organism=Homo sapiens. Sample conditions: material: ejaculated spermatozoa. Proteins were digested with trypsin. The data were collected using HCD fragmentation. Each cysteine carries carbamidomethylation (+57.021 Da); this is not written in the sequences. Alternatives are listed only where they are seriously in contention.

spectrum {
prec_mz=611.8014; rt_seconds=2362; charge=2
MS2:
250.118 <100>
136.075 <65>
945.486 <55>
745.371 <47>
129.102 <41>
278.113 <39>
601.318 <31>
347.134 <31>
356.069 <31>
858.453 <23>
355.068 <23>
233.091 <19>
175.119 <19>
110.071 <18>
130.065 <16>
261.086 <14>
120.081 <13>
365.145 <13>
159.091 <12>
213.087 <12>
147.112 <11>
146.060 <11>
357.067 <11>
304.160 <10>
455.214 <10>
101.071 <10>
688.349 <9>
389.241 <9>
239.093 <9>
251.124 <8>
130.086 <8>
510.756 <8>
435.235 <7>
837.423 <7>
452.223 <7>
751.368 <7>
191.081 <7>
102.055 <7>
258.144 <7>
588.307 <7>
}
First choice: NYSLGSPDLEK (very high)
Modified residues: none
Precursor mass error: +0.4 ppm
Matched intensity: 67%
From protein: Fibrous sheath-interacting protein 2 (FSIP2, Q5CZC0)
Protein positions: 6578-6588
Protein's organism: Homo sapiens
Assigned peaks:
y(1)+ 147.112
y(3)+ 389.241
y(5)+ 601.318
y(6)+ 688.349
y(7)+ 745.371
y(8)+ 858.453
y(9)+ 945.486
b(2)+ 278.113
b(3)+ 365.145
y(1)-H2O+ 129.102
y(1)-NH3+ 130.086
y(2)-H2O+ 258.144
b(2)-NH3+ 261.086
b(3)-H2O+ 347.134
a(2)+ 250.118
internal PD 213.087
internal PDLE 455.214
imm E 102.055
imm Y 136.075